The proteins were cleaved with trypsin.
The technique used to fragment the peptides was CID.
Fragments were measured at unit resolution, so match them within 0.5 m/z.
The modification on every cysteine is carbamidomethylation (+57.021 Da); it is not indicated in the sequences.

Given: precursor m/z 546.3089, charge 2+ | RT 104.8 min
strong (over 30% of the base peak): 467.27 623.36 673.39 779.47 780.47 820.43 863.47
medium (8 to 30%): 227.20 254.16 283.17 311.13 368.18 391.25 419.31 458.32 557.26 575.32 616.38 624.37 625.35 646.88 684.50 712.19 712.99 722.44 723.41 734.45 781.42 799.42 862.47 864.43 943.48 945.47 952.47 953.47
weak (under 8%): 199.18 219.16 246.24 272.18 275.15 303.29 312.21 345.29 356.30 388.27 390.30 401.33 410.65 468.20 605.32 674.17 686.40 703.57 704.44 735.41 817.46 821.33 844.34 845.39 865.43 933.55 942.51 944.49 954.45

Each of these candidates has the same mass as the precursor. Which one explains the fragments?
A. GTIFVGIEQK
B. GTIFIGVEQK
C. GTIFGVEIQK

GTIFGVEIQK, choice C. Matches (b and y ions) = 11 for A, 10 for B and 14 for C.

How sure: confident
Peak labels:
673.39,y(6)
820.43,y(7)
467.27,y(8)^2+
254.16,b(3)-18
616.38,y(5)
557.26,b(6)-18
419.31,b(4)
458.32,b(5)-18 or y(8)-18^2+
391.25,a(4)
945.47,b(9)
799.42,b(8)-18
575.32,b(6)
821.33,y(7) isotope
388.27,y(3)
275.15,y(2)
817.46,b(8)
272.18,b(3)
704.44,b(7)
933.55,y(8)
401.33,b(4)-18
686.40,b(7)-18